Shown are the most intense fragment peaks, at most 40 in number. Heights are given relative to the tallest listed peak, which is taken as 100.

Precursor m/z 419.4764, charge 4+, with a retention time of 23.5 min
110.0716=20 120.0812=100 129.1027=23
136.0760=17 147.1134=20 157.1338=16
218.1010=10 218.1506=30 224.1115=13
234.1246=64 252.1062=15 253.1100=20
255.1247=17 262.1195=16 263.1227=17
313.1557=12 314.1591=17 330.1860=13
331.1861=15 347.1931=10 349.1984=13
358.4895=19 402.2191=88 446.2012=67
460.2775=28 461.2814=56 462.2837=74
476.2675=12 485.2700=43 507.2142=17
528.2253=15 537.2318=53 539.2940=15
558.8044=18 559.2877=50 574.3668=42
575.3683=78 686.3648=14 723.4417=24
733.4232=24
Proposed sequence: SRSDLFGLRPDFHK (prob. 0.90)
Modified residues: none
Formula: C75H115N23O21
Mass error: +7.6 ppm
Bonds covered: 4 of 13
From protein: Lon protease (lon, Q72CE6)
Order not fixed by the main ion series: S1-D4, G7-H13
Ion assignments: 120.08 imm F | 446.20 b4 | 559.29 b5 | 485.27 y8^2 | 129.10 y1-18 | 110.07 imm H | 147.11 y1 | 558.80 y9^2 | 476.27 y8-18^2 | 313.16 y5-18^2

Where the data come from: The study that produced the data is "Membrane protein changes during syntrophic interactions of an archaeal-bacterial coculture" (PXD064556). The study's record names Nitratidesulfovibrio vulgaris str. Hildenborough and Methanococcus maripaludis S2. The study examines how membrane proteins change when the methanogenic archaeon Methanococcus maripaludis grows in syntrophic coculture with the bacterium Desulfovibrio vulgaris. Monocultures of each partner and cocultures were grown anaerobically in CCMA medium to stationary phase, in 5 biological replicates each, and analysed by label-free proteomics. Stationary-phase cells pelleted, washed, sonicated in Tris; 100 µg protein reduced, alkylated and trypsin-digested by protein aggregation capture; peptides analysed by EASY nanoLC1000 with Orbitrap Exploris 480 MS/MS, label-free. Sample details: material: whole cells; medium: CCMA medium, anaerobic, 37 °C; time: stationary phase. Protein cleavage by trypsin. Peptides were fragmented with HCD and the spectra were recorded on Orbitrap Exploris 480.